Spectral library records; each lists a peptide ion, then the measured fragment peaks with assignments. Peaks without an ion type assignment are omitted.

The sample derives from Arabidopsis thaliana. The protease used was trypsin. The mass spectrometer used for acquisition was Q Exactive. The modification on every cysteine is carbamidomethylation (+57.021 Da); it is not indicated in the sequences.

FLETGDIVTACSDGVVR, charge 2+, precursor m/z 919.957
-----
(120.082 378) [Imm-F];
(175.120 149) [y1];
(201.125 42) [VT internal];
(213.088 78) [ET-18 internal];
(231.098 19) [ET internal];
(233.166 658) [a2];
(243.134 76) [LE internal];
(261.161 397) [b2];
(274.105 114) [TGD internal];
(274.188 52) [y2];
(286.141 46) [GDI internal];
(387.190 65) [TGDI internal];
(390.204 133) [b3];
(403.147 105) [ETGD internal];
(430.279 484) [y4];
(473.239 20) [b4-18];
(491.253 55) [b4];
(632.341 129) [y6];
(645.293 85) [b6-18];
(663.303 139) [b6];
(776.384 62) [b7];
(792.372 298) [y7];
(863.407 338) [y8];
(964.457 1000) [y9];
(1063.526 876) [y10];
(1176.611 278) [y11];
(1291.640 137) [y12];
(1348.661 350) [y13];
(1449.714 275) [y14];
(1578.753 138) [y15]
-----
Probability correct: 99%

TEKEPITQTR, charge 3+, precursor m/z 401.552
-----
(158.093 47) [y1-17];
(175.120 361) [y1];
(203.103 138) [a2];
(230.113 43) [TQ internal];
(231.098 49) [b2];
(240.135 153) [EK-18 internal];
(258.146 46) [EK internal];
(259.141 48) [y2-17];
(276.167 153) [y2];
(387.198 59) [y3-17];
(404.226 241) [y3];
(470.225 123) [b4-18];
(484.243 40) [EKEP internal];
(487.262 53) [y4-18];
(488.238 230) [b4];
(505.276 1000) [y4];
(567.281 34) [b5-18];
(585.291 185) [b5];
(618.357 40) [y5];
(697.405 36) [y6-18];
(715.410 139) [y6]
-----
Probability correct: 99%